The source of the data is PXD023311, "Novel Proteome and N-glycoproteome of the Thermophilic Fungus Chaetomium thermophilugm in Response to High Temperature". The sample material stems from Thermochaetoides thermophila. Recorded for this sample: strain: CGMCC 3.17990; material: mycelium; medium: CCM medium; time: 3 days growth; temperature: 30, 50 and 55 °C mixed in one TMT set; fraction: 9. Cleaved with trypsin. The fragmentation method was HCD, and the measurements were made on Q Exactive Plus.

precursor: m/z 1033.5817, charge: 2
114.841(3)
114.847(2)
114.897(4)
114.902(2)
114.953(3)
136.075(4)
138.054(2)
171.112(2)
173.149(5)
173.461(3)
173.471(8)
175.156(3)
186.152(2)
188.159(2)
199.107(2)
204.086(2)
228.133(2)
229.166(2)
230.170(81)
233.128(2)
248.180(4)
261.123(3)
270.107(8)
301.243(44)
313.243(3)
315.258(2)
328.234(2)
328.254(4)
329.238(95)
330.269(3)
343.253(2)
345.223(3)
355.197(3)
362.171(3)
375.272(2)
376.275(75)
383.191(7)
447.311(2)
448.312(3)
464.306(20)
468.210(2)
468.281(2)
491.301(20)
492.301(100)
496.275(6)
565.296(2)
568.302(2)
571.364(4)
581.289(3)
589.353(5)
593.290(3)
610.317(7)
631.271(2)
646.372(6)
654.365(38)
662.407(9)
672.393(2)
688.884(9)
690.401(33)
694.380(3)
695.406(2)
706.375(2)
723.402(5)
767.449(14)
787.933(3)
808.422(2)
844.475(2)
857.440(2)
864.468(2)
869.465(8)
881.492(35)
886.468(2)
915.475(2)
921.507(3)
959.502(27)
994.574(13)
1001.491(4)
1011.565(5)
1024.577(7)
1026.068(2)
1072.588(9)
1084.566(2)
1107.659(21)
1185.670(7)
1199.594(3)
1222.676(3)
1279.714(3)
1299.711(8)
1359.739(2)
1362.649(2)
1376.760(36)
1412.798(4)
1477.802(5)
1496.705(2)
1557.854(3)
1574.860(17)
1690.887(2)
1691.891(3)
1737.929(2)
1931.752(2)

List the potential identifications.
[+229.1629]-VYPTPGDLINIYDK[+229.1629]
Assignment confidence: 0.99

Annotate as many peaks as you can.
- 136.075: Y immonium
- 171.112: int PT-CO
- 199.107: int PT
- 228.133: int IN
- 230.170: tag ion
- 233.128: int YP-CO
- 261.123: int YP
- 270.107: int PGD
- 301.243: a1
- 329.238: b1
- 362.171: int YPT
- 376.275: y1
- 383.191: int PGDL
- 464.306: a2
- 468.210: int PTPGD
- 491.301: y2
- 492.301: b2
- 496.275: int PGDLI
- 581.289: int PTPGDL
- 589.353: b3
- 610.317: int PGDLIN
- 654.365: y3
- 662.407: a4
- 672.393: b4-H2O
- 688.884: y10^2
- 690.401: b4
- 767.449: y4
- 787.933: y12^2
- 844.475: b6
- 864.468: y5-NH3
- 869.465: y13^2
- 881.492: y5
- 959.502: b7
- 994.574: y6
- 1024.577: precursor-H2O^2
- 1072.588: b8
- 1107.659: y7
- 1185.670: b9
- 1222.676: y8
- 1279.714: y9
- 1299.711: b10
- 1359.739: y10-NH3
- 1376.760: y10
- 1412.798: b11
- 1477.802: y11
- 1557.854: b12-H2O
- 1574.860: y12
- 1690.887: b13
- 1691.891: b13 isotope
- 1737.929: y13

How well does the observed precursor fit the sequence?
The computed m/z is 1033.5823; the error is therefore -0.6 ppm.

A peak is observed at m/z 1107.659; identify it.
The m/z 1107.659 peak is y7, meaning the last 7 residues (LINIYDK), charge 1+.